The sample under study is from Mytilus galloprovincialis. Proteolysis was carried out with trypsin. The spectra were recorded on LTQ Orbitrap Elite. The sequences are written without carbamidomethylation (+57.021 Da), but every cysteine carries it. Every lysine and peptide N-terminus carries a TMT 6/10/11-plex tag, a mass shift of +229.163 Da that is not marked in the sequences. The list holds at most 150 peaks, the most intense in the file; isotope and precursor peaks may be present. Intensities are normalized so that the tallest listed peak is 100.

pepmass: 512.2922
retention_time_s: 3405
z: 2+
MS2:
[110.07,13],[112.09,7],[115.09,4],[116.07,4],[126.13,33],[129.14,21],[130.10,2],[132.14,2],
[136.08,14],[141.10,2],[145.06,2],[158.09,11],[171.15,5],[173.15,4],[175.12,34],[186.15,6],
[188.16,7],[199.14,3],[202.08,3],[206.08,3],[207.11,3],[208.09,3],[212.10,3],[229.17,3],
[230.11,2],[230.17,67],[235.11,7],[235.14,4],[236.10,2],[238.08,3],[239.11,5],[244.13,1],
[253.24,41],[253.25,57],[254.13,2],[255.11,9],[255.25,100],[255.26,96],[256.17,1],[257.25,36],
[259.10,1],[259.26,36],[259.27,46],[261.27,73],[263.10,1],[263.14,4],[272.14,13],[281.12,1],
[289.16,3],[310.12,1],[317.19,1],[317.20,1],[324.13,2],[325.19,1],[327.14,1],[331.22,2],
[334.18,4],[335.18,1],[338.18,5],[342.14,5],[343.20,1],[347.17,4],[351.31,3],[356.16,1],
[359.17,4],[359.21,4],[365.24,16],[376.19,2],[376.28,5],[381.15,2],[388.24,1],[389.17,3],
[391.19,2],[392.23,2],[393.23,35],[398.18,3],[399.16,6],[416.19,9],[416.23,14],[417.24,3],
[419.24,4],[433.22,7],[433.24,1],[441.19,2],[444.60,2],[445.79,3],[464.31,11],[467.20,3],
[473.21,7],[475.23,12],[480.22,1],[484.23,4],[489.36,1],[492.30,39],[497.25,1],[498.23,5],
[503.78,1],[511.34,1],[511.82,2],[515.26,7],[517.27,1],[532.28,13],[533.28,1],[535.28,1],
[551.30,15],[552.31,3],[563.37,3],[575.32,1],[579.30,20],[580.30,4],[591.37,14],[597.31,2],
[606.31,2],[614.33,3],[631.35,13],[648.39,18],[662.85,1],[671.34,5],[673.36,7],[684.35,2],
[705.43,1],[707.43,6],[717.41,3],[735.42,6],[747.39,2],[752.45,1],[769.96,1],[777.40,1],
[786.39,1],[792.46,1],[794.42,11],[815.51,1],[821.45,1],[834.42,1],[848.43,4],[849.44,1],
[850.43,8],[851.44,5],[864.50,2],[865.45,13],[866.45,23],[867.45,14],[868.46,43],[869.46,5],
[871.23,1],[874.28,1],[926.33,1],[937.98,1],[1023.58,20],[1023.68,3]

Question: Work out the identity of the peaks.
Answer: imm. R-NH3 112.09, reporter 126.13, reporter 129.14, imm. Y 136.08, y1-NH3 158.09, y1 175.12, tag ion 230.17, VGS internal 244.13, VVG internal 256.17, GSN internal 259.10, y2-NH3 272.14, y2 289.16, VVGS internal 343.20, y3-NH3 359.17, a1 365.24, y3 376.19, b1 393.23, y4-NH3 416.19, y4 433.22, a2 464.31, b2 492.30, p-NH3++ 503.78, y5-NH3 515.26, y5 532.28, y5 iso1 533.28, a3 563.37, b3 591.37, y6-NH3 614.33, y6 631.35, b4 648.39, a5 707.43, b5-H2O 717.41, b5 735.42, p 1023.58

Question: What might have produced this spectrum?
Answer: YVVGSNR
Confidence: near certain
Other contenders: none close

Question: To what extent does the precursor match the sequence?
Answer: Error in ppm: -1.3 (calculated m/z 512.2929).